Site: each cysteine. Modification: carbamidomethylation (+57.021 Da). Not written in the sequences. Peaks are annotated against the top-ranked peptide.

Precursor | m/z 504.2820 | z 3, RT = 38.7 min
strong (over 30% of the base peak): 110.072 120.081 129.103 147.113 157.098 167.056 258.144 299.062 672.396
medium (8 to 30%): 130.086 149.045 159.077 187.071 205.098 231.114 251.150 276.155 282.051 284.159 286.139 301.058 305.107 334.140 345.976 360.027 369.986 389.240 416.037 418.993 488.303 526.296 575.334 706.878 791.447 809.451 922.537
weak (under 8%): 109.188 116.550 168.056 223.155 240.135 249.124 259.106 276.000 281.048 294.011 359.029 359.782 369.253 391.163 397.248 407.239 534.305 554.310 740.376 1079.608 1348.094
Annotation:
147.11: y_1 +K
276.16: y_2 +E
389.24: y_3 +L
488.30: y_4 +V
575.33: y_5 +S
672.40: y_6 +P
809.45: y_7 +H
922.54: y_8 +L
157.10: b_2 +VG
286.14: b_3 +E
130.09: y_1-NH3
791.45: y_7-H2O
129.10: a_2
258.14: a_3
159.08: GE-CO internal
187.07: GE internal
205.10: FG internal
223.16: LH-CO internal
251.15: LH internal
284.16: PSV internal
334.14: GEF internal
391.16: GEFG internal
407.24: GVLH internal
110.07: imm(H)
120.08: imm(F)
First choice: VGEFGVLHPSVLEK - confident
Molecular formula: C70H111N17O20
Calculated monoisotopic mass: 1509.8191 Da
Share of listed intensity explained: 65%
Cleavages seen: 10 of 13
Species: Sordaria macrospora
Measured neutral mass: 1509.824 Da

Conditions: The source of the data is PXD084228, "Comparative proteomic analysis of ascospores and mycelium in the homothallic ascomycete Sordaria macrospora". Material from Sordaria macrospora was analysed. The study compares the proteomes of wild-type Sordaria macrospora sexual spores (ascospores) and vegetative mycelium to understand spore stress resistance. Three biological replicates per stage were analysed by label-free quantitative LC-MS after gel fractionation of each sample. Sample details: genotype: wild type; medium: SWG medium. For digestion, trypsin was used. Which instrument and fragmentation? Q Exactive HF and HCD.